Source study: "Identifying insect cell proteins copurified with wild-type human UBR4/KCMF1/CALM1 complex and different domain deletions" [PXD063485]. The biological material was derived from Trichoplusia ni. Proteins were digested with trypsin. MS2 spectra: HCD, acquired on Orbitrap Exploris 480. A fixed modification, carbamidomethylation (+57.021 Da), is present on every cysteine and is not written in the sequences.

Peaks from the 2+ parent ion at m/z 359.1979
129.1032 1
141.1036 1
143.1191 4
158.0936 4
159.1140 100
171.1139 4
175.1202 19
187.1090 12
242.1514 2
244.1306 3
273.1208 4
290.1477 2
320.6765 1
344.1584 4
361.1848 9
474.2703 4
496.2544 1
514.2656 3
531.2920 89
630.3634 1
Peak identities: 143.1191: int GL-CO, 158.0936: y1-NH3+, 159.1140: a2+, 171.1139: int GL, 175.1202: y1+, 187.1090: b2+, 242.1514: int GLA, 244.1306: b3+, 273.1208: y2-NH3+, 290.1477: y2+, 344.1584: y3-NH3+, 361.1848: y3+, 474.2703: y4+, 514.2656: y5-NH3+, 531.2920: y5+, 630.3634: y6+
Match: SVGLADR
Chance of being right: 0.99
Mods: none
Monoisotopic mass: 716.3817 Da
Explained intensity: 98%
Bonds covered: 6 of 6
From protein: (E3-independent) E2 ubiquitin-conjugating enzyme (LOC113508721, A0A7E5X590)
Observed mass: 716.381 Da
Residues the ladder does not order: none